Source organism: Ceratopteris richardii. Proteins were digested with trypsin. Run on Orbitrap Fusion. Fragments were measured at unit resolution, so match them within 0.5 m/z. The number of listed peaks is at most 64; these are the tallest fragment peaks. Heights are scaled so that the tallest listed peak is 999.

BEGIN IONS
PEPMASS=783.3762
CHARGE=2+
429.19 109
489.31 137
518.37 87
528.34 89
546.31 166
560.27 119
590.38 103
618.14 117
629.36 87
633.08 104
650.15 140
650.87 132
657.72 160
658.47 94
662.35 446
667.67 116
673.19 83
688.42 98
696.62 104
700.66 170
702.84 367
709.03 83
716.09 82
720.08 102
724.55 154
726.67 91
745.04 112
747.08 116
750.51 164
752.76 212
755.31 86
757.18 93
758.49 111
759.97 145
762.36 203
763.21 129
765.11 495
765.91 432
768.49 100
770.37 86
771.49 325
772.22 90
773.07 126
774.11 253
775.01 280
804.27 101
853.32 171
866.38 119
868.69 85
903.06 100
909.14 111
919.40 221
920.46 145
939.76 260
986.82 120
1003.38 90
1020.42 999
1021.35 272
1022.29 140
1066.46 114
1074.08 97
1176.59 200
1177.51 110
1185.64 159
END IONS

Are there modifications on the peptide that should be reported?
No modification to report.

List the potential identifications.
EIFGVTDEDANSIR (confidence 99%)

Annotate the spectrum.
ion	m/z
y4	489.31
y5 +A	560.27
y7 +ED	804.27
y8 +D	919.40
y9 +T	1020.42
y11 +GV	1176.59
y12²⁺ +F	662.35
b5	546.31
b7 +TD	762.36
y9-NH3	1003.38
b4-H2O	429.19
b5-H2O	528.34
b6-H2O	629.36
a5	518.37
b7 isotope	763.21
y8 isotope	920.46
y9 isotope	1021.35
y11 isotope	1177.51

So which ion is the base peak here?
m/z 1020.42 is identified as y9, representing the last 9 residues (TDEDANSIR), charge 1+.

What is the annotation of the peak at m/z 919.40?
The peak at m/z 919.40 is y8: the last 8 residues (DEDANSIR), charge 1+.

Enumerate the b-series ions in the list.
b5 and b7.